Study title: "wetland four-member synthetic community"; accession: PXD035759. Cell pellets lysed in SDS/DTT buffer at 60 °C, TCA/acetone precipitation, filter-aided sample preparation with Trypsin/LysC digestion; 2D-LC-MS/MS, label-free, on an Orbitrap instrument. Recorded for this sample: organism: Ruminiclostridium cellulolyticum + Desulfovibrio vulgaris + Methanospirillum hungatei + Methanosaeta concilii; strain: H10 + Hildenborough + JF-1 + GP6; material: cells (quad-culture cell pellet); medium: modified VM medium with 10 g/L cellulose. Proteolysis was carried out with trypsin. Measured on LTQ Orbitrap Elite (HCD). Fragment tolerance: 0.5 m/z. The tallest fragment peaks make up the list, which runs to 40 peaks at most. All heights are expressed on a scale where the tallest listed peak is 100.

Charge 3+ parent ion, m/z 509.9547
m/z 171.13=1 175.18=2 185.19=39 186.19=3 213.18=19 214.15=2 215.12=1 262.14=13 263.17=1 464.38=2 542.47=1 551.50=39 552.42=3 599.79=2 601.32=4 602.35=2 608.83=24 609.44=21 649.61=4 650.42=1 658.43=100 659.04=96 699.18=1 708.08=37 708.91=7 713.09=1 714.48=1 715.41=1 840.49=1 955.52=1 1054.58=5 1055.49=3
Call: IVVDSSGRIPIESR [99%]
Mods: none
Molecular formula: C65H114N20O22
Theoretical neutral mass: 1526.8417 Da
Matched intensity: 62%
Cleavages seen: 6 of 13
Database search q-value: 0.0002
Protein match: Riboflavin biosynthesis protein RibD (Ccel_2006, B8I3L0)
Protein positions: 220-233
Observed mass: 1526.842 Da
Order not shown by the fragments: S5-E12
Assigned peaks:
y1: 175.18
a2: 185.19
b2: 213.18
y2: 262.14
y10^2+: 551.50
y11^2+: 608.83
y12^2+ or b7: 658.43
y13^2+: 708.08